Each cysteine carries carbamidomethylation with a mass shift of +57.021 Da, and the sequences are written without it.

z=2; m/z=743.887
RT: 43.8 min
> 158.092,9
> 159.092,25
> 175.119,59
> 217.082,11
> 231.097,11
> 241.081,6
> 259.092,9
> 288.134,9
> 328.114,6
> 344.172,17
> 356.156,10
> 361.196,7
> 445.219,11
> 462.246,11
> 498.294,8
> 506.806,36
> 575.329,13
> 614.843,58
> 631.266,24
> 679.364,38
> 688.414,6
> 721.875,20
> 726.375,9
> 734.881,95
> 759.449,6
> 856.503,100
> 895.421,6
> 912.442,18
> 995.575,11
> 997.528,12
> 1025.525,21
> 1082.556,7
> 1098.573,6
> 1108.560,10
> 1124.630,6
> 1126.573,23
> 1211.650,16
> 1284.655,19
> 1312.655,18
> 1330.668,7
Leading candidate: EESERPAIITWR
Match confidence: 0.99
Mods: none | Molecular formula: C65H103N19O21 | Calculated monoisotopic mass: 1485.7576 Da | Matched intensity: 93% | Backbone bonds with an ion: 10 of 11 | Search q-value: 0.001 | Order not fixed by the main ion series: S3-E4
Fragment annotation: 158.092: y1-NH3, 159.092: Imm-W, 175.119: y1, 217.082: int. ES, 231.097: a2, 241.081: b2-H2O, 259.092: b2, 288.134: int. TW, 328.114: b3-H2O, 344.172: y2-NH3, 361.196: y2, 445.219: y3-NH3, 462.246: y3, 498.294: y8-NH3++, 506.806: y8++, 575.329: y4, 614.843: y10++, 631.266: b5, 679.364: y11++, 688.414: y5, 734.881: p-H2O++, 759.449: y6, 856.503: y7, 895.421: b8-NH3, 912.442: b8, 995.575: y8-NH3, 997.528: a9, 1025.525: b9, 1098.573: a10, 1108.560: b10-H2O, 1124.630: y9-NH3, 1126.573: b10, 1211.650: y10-NH3, 1284.655: a11, 1312.655: b11

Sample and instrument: The digesting enzyme was trypsin. The instrument was Orbitrap Exploris 480, and the fragmentation method was HCD.